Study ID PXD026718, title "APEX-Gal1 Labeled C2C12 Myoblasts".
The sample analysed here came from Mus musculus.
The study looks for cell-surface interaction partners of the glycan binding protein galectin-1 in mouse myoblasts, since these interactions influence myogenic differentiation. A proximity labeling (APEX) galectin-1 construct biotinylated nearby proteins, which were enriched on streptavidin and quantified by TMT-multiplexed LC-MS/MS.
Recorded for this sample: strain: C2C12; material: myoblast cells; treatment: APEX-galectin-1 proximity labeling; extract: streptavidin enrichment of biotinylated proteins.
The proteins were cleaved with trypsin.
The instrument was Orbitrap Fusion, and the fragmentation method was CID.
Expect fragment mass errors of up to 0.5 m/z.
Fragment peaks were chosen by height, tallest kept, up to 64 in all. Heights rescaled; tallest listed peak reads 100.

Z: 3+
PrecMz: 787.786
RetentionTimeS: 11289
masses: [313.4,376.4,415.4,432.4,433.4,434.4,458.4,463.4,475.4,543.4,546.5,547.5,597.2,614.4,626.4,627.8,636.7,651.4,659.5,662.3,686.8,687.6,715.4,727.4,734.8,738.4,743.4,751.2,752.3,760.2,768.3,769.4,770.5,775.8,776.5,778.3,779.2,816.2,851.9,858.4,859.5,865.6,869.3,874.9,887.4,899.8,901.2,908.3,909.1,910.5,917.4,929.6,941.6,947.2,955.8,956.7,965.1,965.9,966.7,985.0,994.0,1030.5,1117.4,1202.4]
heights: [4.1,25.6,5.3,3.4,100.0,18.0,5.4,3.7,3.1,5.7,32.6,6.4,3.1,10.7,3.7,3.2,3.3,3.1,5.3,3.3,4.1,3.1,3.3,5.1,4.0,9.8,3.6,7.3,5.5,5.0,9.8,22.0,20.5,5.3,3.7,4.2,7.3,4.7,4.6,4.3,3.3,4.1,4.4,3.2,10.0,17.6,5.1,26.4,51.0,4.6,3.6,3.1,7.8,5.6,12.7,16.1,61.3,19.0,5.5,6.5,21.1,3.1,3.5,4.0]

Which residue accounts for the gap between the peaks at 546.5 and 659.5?
That is a gap of 113.0, so it matches leucine or isoleucine (L/I) (residue mass 113.1).

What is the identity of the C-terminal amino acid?
It is lysine (K).

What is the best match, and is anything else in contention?
SVENLATATTTLTSLAQLLGK(tmt) [near certain]

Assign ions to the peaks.
376.4 -> y1 | 415.4 -> y2-H2O | 433.4 -> y2 | 434.4 -> y2 isotope | 543.4 -> b5 | 546.5 -> y3 | 547.5 -> y3 isotope | 614.4 -> b6 | 659.5 -> y4 | 715.4 -> b7 | 738.4 -> y12^2 | 769.4 -> b8-NH3 | 887.4 -> b9 | 899.8 -> b18-H2O^2 | 965.1 -> b19^2 | 994.0 -> b20^2

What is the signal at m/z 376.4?
Identity of m/z 376.4: y1 - the last residue (K), charge 1+.

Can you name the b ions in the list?
b5, b6, b7, b9, b19 and b20.

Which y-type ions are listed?
y1, y2, y3, y4 and y12.